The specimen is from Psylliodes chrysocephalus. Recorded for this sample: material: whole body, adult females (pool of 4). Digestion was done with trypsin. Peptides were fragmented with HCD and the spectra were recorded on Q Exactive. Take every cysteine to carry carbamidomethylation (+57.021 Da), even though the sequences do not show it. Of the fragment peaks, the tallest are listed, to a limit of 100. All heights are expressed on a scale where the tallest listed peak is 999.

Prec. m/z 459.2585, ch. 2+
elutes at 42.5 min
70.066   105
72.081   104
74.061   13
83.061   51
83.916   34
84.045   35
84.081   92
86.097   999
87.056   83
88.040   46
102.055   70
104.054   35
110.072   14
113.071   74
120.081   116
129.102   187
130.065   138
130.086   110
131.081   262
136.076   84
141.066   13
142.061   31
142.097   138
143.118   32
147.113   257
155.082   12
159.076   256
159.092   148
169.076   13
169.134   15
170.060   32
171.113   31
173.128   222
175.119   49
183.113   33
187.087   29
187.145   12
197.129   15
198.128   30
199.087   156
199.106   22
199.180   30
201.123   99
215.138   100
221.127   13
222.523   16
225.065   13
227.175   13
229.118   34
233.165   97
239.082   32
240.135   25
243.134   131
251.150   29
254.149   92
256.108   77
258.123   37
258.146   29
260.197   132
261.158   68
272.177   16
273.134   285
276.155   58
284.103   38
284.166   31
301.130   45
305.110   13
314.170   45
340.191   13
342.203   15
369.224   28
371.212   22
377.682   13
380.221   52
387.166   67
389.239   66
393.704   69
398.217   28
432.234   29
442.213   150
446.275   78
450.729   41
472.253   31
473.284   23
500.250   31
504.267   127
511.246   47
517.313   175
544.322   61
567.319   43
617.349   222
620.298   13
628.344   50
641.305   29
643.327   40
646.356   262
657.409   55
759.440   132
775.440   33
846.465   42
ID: ASLEAWLK
ID confidence: secure, 99%
Mods: none | Mass error: +0.7 ppm | Cleavages seen: 7 of 7 | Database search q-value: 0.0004 | From protein: N-acetylneuraminate lyase (PSYICH_LOCUS182, A0A9P0CFJ9) | Protein's organism: Psylliodes chrysocephalus | Order not fixed by the main ion series: none
Peak identities: imm(L/I) at 86.10, a2 at 131.08, y5 at 646.36, y1 at 147.11, b2 at 159.08, y1-H2O at 129.10, y4 at 517.31, imm(W) at 159.09, y6 at 759.44, y2 at 260.20, y1-NH3 at 130.09, imm(K-NH3) at 84.08, b3-H2O at 254.15, y3 at 446.28, imm(E) at 102.06, int(EAW) at 387.17, y6++ at 380.22, y5-H2O at 628.34, int(LEA) at 314.17, y7 at 846.47, imm(E-H2O) at 84.05, int(LEAW) at 500.25, b2-H2O at 141.07